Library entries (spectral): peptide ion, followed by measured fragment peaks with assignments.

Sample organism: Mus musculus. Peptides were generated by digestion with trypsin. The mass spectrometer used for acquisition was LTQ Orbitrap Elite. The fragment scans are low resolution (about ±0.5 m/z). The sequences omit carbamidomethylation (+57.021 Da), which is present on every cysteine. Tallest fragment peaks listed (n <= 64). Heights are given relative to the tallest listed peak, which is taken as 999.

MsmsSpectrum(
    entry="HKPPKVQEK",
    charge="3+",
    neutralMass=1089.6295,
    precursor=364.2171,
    peaks=[(728.64, 48), (698.44, 24), (697.35, 92), (680.56, 36), (679.41, 138), (631.31, 21, "y5"), (550.60, 19), (505.39, 19), (504.30, 76, "y4 M+1"), (503.26, 211, "y4"), (481.98, 348), (478.12, 56), (477.35, 180, "y8(2+)"), (473.94, 42), (472.99, 713, "b8(2+)"), (469.12, 20), (468.36, 28), (465.06, 22), (464.16, 118), (459.03, 22), (455.34, 21), (451.26, 31), (450.21, 42), (439.90, 29), (414.74, 46), (413.45, 999, "y7(2+)"), (409.22, 35), (408.30, 79, "b7(2+)"), (405.35, 42, "y3 M+1"), (404.34, 115, "y3"), (399.76, 46), (387.28, 42), (386.20, 51, "y3-H2O"), (358.45, 86, "precursor-H2O(3+)"), (357.50, 39), (353.10, 55), (352.35, 340), (351.16, 34), (349.24, 19), (346.80, 98), (345.88, 16), (344.25, 114, "b6(2+)"), (335.54, 76), (325.91, 37), (324.19, 28), (322.95, 175), (321.52, 17), (295.43, 71), (294.76, 577, "b5(2+)"), (276.15, 23, "y2"), (267.21, 29), (266.10, 184, "b2"), (258.08, 53, "y2-H2O"), (249.06, 23), (248.15, 132, "b2-H2O"), (240.04, 28), (228.30, 16), (226.24, 17), (221.22, 18), (147.08, 82, "y1"), (138.09, 20), (130.06, 88), (128.99, 281, "y1-H2O"), (110.01, 134, "H immonium")]
)
Certainty: high, 99%